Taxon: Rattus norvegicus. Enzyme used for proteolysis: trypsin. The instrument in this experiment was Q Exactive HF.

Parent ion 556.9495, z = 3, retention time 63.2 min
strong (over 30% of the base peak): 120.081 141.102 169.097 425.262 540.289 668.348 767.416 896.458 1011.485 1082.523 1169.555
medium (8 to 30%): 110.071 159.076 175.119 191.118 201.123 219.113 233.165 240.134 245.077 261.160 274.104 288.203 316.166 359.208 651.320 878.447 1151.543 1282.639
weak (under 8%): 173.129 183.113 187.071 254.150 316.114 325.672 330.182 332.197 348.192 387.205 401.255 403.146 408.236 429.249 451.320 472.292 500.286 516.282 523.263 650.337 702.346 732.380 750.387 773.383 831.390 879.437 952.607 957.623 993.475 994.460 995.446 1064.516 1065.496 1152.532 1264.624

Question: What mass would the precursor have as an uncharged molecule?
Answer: 1667.827 Da, found by subtracting 1.00728 from the m/z and multiplying the difference by 3.

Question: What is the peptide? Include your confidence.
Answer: APAFLSADEVQDHLR
Reliability: firm, 99%

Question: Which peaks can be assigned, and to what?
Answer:
175.119 → y1
288.203 → y2
425.262 → y3
540.289 → y4
668.348 → y5
767.416 → y6
896.458 → y7
1011.485 → y8
1082.523 → y9
1169.555 → y10
1282.639 → y11
169.097 → b2
240.134 → b3
387.205 → b4
500.286 → b5
773.383 → b8
408.236 → y3-NH3
523.263 → y4-NH3
650.337 → y5-H2O
651.320 → y5-NH3
325.672 → y5-H2O++
750.387 → y6-NH3
878.447 → y7-H2O
879.437 → y7-NH3
993.475 → y8-H2O
994.460 → y8-NH3
1064.516 → y9-H2O
1065.496 → y9-NH3
1151.543 → y10-H2O
1152.532 → y10-NH3
1264.624 → y11-H2O
141.102 → a2
359.208 → a4
472.292 → a5
159.076 → int(SA)
173.129 → int(LS-CO)
183.113 → int(LS-H2O)
187.071 → int(AD)
191.118 → int(AF-CO)
201.123 → int(LS)
219.113 → int(AF)
233.165 → int(FL-CO)
245.077 → int(DE)
261.160 → int(FL)
274.104 → int(SAD)
316.114 → int(ADE)
316.166 → int(PAF)
330.182 → int(FLS-H2O)
332.197 → int(AFL)
348.192 → int(FLS)
403.146 → int(SADE)
429.249 → int(PAFL)
516.282 → int(PAFLS)
110.071 → Imm-H
120.081 → Imm-F

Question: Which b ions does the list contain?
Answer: b2, b3, b4, b5 and b8.

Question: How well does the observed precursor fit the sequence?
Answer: The error is 0.0 ppm relative to the theoretical m/z of 556.9495.

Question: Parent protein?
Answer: Ketimine reductase mu-crystallin (Crym, Q9QYU4), residues 4 to 18.

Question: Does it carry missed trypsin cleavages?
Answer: The peptide contains none.